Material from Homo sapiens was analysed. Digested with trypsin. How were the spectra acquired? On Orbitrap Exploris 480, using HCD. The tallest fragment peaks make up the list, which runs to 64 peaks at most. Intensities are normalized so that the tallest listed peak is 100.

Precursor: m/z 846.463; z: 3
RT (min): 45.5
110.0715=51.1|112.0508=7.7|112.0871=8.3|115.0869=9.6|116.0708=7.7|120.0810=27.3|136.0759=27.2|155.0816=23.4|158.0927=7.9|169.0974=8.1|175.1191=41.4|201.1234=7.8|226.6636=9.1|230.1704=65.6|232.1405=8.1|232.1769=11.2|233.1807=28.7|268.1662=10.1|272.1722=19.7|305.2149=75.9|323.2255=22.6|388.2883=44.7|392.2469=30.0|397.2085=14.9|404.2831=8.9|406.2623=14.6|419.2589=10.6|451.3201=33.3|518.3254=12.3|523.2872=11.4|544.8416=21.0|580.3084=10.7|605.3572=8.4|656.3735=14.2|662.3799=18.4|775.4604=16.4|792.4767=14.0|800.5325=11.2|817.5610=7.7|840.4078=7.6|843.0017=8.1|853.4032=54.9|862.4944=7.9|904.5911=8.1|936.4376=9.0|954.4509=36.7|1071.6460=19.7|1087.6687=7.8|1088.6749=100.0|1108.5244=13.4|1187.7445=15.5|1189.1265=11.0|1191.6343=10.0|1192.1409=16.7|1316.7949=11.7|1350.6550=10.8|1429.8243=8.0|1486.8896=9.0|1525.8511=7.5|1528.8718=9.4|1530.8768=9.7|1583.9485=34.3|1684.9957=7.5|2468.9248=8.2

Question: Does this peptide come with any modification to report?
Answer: Yes. To report: a TMTpro tag on the N-terminus and a TMTpro tag on K19.

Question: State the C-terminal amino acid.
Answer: Residue: lysine (K).

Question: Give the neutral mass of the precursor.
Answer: (m/z − 1.00728) × 3 = 2536.367 Da.

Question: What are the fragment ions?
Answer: 112.09: R-17 immonium | 268.17: int(PGL) | 305.21: cleaved tag | 392.25: b1 | 397.21: int(PGLE) | 451.32: y1 | 523.29: b2 | 544.84: y7(2+) | 580.31: b3 | 792.48: y12(2+) | 800.53: y4-17 | 817.56: y4 | 843.00: y13(2+) | 853.40: b6 | 904.59: y5 | 936.44: b7-18 | 954.45: b7 | 1071.65: y7-17 | 1088.67: y7 | 1108.52: b9 | 1187.74: y8 | 1316.79: y9 | 1350.66: b11 | 1486.89: y11 | 1583.95: y12 | 1685.00: y13

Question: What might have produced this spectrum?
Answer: (+304.21)-SMGTGDTPGLEVPSSPLRK(+304.21)
Estimated confidence: high
Lower-ranked matches: none in contention

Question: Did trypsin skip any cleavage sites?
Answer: The enzyme failed to cut after R18, giving a count of 1.